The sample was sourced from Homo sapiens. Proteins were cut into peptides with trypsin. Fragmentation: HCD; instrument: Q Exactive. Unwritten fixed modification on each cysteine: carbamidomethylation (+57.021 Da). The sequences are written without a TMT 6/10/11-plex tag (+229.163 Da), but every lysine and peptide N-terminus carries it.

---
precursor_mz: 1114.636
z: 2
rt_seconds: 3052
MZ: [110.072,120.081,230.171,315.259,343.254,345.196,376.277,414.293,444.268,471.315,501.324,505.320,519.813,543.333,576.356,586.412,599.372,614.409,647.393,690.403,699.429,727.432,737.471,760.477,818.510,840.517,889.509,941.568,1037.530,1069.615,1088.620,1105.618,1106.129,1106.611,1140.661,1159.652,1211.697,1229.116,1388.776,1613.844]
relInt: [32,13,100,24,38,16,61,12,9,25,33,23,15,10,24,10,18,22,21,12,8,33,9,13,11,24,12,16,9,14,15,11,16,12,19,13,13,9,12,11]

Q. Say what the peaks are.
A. 230.171 = whole tag, 315.259 = a1, 343.254 = b1, 376.277 = y1, 471.315 = b2, 505.320 = y2, 576.356 = y3, 599.372 = b3, 647.393 = y4, 727.432 = b4, 760.477 = y5, 840.517 = b5, 941.568 = b6, 1069.615 = b7, 1088.620 = y8, 1106.129 = p-NH3 2+, 1140.661 = b8, 1159.652 = y9, 1211.697 = b9

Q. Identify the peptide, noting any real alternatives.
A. LQQQLTQAAQELAAEK [99%]